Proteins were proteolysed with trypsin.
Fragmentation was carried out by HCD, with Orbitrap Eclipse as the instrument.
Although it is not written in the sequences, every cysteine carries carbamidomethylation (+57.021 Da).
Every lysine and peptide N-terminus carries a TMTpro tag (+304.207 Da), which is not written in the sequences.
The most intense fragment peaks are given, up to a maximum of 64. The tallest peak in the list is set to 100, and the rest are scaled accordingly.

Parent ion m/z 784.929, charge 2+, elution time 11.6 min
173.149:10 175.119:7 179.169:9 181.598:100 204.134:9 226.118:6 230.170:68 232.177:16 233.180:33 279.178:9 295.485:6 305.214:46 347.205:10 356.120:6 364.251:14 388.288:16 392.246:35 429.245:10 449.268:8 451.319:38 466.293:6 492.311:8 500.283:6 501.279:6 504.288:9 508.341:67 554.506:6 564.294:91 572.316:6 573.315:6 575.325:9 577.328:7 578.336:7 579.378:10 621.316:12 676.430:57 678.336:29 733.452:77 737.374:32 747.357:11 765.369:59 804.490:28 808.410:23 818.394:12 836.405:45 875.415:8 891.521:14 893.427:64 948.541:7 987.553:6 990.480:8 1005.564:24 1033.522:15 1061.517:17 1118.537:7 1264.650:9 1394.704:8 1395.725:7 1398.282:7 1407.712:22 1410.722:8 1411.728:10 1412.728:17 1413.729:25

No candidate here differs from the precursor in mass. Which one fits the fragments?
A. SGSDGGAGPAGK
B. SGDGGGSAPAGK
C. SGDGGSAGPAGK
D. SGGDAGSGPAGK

C; SGDGGSAGPAGK. Totals of matched b and y ions: 14 for A, 16 for B, 20 for C and 14 for D.

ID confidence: near certain
Fragment annotation: 564.294 b3 | 733.452 y5 | 508.341 y2 | 893.427 b8 | 765.369 b6 | 676.430 y4 | 305.214 cleaved tag | 836.405 b7 | 451.319 y1 | 392.246 b1 | 737.374 a6 | 678.336 b5 | 804.490 y6 | 1005.564 y9 | 808.410 a7 | 1061.517 b10 | 1033.522 a10 | 891.521 y7 | 364.251 a1 | 621.316 b4 | 818.394 b7-H2O | 747.357 b6-H2O | 579.378 y3 | 449.268 b2 | 875.415 b8-H2O | 990.480 b9 | 948.541 y8 | 1118.537 b11 | 987.553 y9-H2O | 226.118 int(AGP)